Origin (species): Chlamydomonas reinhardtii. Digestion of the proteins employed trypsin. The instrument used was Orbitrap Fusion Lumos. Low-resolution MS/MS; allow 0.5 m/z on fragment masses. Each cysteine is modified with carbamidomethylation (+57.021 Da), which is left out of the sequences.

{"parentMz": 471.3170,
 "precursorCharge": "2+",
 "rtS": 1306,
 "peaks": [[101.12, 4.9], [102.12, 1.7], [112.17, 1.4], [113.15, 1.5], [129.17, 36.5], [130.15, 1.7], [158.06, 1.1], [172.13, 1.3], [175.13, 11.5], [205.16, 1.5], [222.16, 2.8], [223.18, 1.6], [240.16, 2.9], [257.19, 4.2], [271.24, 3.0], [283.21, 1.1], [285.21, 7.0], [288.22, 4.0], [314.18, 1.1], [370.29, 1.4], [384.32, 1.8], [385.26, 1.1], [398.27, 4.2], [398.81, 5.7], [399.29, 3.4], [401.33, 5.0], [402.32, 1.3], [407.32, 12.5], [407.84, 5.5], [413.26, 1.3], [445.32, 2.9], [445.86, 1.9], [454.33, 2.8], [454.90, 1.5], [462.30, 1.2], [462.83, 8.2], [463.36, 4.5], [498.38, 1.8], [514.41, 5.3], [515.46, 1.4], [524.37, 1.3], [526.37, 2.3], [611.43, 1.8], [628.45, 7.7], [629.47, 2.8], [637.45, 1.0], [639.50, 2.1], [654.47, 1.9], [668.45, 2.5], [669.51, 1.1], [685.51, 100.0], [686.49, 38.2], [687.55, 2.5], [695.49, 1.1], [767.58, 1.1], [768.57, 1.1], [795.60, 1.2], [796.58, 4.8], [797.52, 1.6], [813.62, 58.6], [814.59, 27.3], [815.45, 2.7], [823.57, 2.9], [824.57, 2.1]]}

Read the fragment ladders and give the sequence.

Precursor: m/z 471.3170; charge: 2+; neutral mass: 940.619 Da.

y ions: C-terminus first, starting mass water plus a proton (19.018):
y1 175.13: +156.11 = R
y2 288.22: +113.09 = L/I
y3 401.33: +113.11 = L/I
y4 514.41: +113.08 = L/I
y5 628.45: +114.04 = N
y6 685.51: +57.06 = G
y7 813.62: +128.11 = K/Q
The whole peptide (MH+) lies 128.01 above the last y ion, matching K/Q

The peptide that matches is KKGNLIIR, with a calculated mass of 940.618 Da. The ladders do not distinguish L from I or K from Q.

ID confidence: near certain
Annotated peaks:
685.51	y6
813.62	y7
686.49	y6 isotope
814.59	y7 isotope
407.32	y7 2+
175.13	y1
628.45	y5
514.41	y4
401.33	y3
101.12	a1
796.58	y7-NH3
257.19	b2
288.22	y2
240.16	b2-NH3
629.47	y5 isotope
668.45	y6-NH3
797.52	y7-NH3 isotope
515.46	y4 isotope
402.32	y3 isotope
669.51	y6-NH3 isotope